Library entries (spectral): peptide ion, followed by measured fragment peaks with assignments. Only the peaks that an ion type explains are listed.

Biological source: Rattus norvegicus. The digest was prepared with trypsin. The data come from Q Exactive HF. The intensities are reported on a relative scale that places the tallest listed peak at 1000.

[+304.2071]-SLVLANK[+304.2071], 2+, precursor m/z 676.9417
-----
1) 305.214:588 <tag ion>
2) 392.246:376 <b(1)>
3) 451.320:1000 <y(1)>
4) 477.336:105 <a(2)>
5) 505.330:514 <b(2)>
6) 565.364:310 <y(2)>
7) 604.399:302 <b(3)>
8) 636.402:412 <y(3)>
9) 717.482:190 <b(4)>
10) 749.484:136 <y(4)>
11) 788.520:95 <b(5)>
-----
ID confidence: confident

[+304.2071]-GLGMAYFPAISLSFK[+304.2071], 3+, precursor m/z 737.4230
-----
1) 120.081:469 <Imm-F>
2) 136.076:387 <Imm-Y>
3) 141.102:109 <internal-PA-CO>
4) 169.097:256 <internal-PA>
5) 173.128:36 <internal-IS-CO>
6) 201.123:42 <internal-IS>
7) 245.128:32 <internal-FP>
8) 270.144:11 <internal-SLS-H2O>
9) 282.181:65 <internal-PAI>
10) 288.155:12 <internal-SLS>
11) 305.214:39 <tag ion>
12) 316.165:45 <internal-FPA>
13) 362.235:19 <b(1)>
14) 369.213:62 <internal-PAIS>
15) 451.320:299 <y(1)>
16) 475.320:43 <b(2)>
17) 532.341:82 <b(3)>
18) 598.388:301 <y(2)>
19) 635.387:32 <a(4)>
20) 663.382:270 <b(4)>
21) 667.410:24 <y(3)-H2O>
22) 685.420:529 <y(3)>
23) 706.424:37 <a(5)>
24) 734.418:872 <b(5)>
25) 798.504:144 <y(4)>
26) 867.526:30 <y(5)-H2O>
27) 869.486:129 <a(6)>
28) 885.536:300 <y(5)>
29) 897.481:1000 <b(6)>
30) 998.620:60 <y(6)>
31) 1016.555:158 <a(7)>
32) 1044.550:786 <b(7)>
33) 1069.656:31 <y(7)>
34) 1141.602:19 <b(8)>
35) 1148.700:12 <y(8)-H2O>
36) 1166.710:118 <y(8)>
37) 1184.645:12 <a(9)>
38) 1212.640:90 <b(9)>
39) 1394.746:14 <b(11)-H2O>
-----
ID confidence: confident